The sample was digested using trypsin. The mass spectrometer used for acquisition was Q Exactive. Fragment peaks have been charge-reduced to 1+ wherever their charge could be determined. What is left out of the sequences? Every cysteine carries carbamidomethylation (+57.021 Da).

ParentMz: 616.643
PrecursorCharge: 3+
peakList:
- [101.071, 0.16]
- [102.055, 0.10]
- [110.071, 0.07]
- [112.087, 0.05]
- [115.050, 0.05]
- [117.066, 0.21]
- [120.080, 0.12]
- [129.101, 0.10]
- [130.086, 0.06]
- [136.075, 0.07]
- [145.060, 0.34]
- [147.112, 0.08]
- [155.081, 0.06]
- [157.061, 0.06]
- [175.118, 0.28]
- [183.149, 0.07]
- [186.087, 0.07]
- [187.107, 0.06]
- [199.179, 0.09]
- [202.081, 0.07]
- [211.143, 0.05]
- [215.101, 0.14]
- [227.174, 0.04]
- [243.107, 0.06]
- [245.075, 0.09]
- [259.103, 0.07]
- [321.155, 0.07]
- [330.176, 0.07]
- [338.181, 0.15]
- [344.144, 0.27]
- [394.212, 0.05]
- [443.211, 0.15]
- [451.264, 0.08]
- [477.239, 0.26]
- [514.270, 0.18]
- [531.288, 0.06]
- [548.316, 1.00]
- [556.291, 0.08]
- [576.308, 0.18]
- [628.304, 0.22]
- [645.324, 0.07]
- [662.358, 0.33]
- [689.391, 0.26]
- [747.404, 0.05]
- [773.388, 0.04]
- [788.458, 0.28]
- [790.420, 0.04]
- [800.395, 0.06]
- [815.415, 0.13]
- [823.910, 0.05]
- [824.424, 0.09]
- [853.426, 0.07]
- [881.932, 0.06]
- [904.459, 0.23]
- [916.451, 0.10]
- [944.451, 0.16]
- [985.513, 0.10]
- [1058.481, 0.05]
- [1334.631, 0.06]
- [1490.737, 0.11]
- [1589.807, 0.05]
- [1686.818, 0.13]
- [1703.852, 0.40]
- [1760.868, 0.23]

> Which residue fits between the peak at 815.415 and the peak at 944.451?
The distance between the peaks is 129.036, which fits the residue mass of glutamate (E), 129.043.

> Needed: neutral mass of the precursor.
Computed: 1846.907 Da. Method: (m/z − 1.00728) × 3.

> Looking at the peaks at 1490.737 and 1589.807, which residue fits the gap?
With a residue mass of 99.068, valine (V) matches the gap of 99.070.

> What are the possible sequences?
SGGGVRPGFEGGQNPLYR
Reliability: almost certain, 99%

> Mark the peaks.
y1	175.118
y2	338.181
y3	451.264
y4	548.316
y5	662.358
y6	790.420
y8	904.459
y12	1334.631
y13	1490.737
y14	1589.807
y15++	823.910
y16	1703.852
y17	1760.868
b2	145.060
b3	202.081
b4	259.103
b6	514.270
b9	815.415
b10	944.451
y2-NH3	321.155
y4-NH3	531.288
y6-NH3	773.388
y16-NH3	1686.818
a2	117.066
internal-GG	115.050
internal-PG	155.081
internal-PL-CO	183.149
internal-GQ	186.087
internal-PL	211.143
internal-QN	243.107
immonium Q	101.071
immonium E	102.055
immonium R-NH3	112.087
immonium F	120.080
immonium Y	136.075

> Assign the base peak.
For m/z 548.316, the assignment is y4: the last 4 residues (PLYR), charge 1+.

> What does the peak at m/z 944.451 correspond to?
The peak at m/z 944.451 is b10: the first 10 residues (SGGGVRPGFE), charge 1+.

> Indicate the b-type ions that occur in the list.
b2, b3, b4, b6, b9 and b10.